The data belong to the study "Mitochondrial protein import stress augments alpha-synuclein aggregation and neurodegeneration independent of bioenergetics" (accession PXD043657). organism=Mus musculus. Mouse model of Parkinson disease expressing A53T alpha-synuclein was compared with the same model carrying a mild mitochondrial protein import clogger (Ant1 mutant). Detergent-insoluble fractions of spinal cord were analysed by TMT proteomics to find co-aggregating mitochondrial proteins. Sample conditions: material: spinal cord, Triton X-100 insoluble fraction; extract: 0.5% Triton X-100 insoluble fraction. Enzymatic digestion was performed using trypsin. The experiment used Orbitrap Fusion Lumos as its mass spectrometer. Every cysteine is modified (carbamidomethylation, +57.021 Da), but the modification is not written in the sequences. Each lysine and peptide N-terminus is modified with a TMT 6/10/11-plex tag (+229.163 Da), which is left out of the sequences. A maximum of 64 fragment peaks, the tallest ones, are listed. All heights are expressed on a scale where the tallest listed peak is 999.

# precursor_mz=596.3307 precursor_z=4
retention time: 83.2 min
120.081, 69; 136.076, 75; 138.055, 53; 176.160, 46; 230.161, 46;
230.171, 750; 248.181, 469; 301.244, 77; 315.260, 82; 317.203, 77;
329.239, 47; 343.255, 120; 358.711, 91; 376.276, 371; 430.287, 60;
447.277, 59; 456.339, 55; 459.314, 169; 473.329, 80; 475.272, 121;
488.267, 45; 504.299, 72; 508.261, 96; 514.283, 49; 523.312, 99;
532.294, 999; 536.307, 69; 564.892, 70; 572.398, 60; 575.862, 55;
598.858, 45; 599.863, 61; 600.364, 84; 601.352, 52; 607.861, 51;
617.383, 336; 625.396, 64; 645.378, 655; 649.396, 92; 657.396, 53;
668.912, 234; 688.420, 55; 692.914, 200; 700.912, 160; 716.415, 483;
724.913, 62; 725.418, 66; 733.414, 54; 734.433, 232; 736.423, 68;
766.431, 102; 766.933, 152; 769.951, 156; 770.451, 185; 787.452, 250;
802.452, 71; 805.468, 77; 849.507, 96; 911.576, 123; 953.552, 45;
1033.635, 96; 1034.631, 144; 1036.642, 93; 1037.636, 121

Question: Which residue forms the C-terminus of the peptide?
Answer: The residue is lysine (K).

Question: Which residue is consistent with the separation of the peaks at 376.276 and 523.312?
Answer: The distance between the peaks is 147.036, which fits the residue mass of methionine (M) with oxidation, 147.035.

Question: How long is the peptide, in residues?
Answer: 18 residues in total.

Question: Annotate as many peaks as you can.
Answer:
230.171: whole tag
317.203: b_1
376.276: y_1
447.277: a_3
459.314: y_2-CH4SO
475.272: b_3
504.299: a_4
514.283: b_4-H2O
523.312: y_2
532.294: b_4
572.398: y_3-CH4SO
617.383: a_5
645.378: b_5
688.420: a_6
692.914: y_10-CH4SO^2
716.415: b_6
724.913: y_10^2
725.418: y_10^2 iso1
787.452: b_7
911.576: y_6-CH4SO

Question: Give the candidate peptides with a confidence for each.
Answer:
1. SGTGIAAM[Oxidation]SVMRPELIM[Oxidation]K: highly likely
2. SGTGIAAMSVM[Oxidation]RPELIM[Oxidation]K: less likely

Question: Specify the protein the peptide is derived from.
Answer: V-type proton ATPase 16 kDa proteolipid subunit c (Atp6v0c, P63082), residues 37 to 54.

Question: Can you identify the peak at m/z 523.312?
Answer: The peak at m/z 523.312 is y_2: the last 2 residues (MK), charge 1+.

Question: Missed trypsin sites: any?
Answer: Missed cleavages: none.

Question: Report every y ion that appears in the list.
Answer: y1, y2 and y10.